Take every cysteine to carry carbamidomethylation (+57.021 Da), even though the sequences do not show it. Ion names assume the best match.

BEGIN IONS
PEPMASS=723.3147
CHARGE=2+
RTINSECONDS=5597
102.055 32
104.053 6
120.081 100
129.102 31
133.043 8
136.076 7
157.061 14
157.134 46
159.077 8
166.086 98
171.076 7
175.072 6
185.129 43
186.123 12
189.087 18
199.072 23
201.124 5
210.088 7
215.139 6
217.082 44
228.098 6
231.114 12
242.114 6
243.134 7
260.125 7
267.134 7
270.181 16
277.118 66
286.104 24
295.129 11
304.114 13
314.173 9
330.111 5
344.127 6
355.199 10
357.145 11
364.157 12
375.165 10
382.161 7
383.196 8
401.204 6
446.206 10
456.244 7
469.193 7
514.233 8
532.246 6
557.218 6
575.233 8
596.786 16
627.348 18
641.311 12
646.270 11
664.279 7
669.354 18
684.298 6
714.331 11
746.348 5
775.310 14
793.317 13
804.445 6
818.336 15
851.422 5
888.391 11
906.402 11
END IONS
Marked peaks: 166.086 y1 +F; 295.129 y2 +E; 382.161 y3 +S; 469.193 y4 +S; 185.129 b2 +AL; 314.173 b3 +E; 401.204 b4 +S; 532.246 b5 +M; 793.317 b7 +CT; 906.402 b8 +L; 277.118 y2-H2O; 383.196 b4-H2O; 514.233 b5-H2O; 775.310 b7-H2O; 888.391 b8-H2O; 157.134 a2; 157.061 internal-SS-H2O; 159.077 internal-AS; 175.072 internal-SS; 189.087 internal-ES-CO; 199.072 internal-ES-H2O; 215.139 internal-TL; 217.082 internal-ES; 243.134 internal-LE; 286.104 internal-SSE-H2O; 304.114 internal-SSE; 446.206 internal-CTLA; 102.055 immonium E; 104.053 immonium M; 120.081 immonium F; 133.043 immonium C(cam)
Suggested sequence: ALESMCTLASSEF (99%)
PTMs: only the fixed ones | Molecular formula: C60H96N14O23S2 | Calculated monoisotopic mass: 1444.6214 Da | Bond coverage: 10 of 12 | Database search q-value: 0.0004 | Measured neutral mass: 1444.615 Da

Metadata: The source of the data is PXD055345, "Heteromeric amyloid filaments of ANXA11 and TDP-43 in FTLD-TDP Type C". Source species: Homo sapiens. Sample details: material: prefrontal cortex, sarkosyl-insoluble filament extract; clinical group: FTLD-TDP type C; extract: sarkosyl-insoluble, chymotrypsin digest; fraction: 3. Proteins were subjected to digestion with chymotrypsin. Peptides were fragmented with HCD and the spectra were recorded on Q Exactive Plus.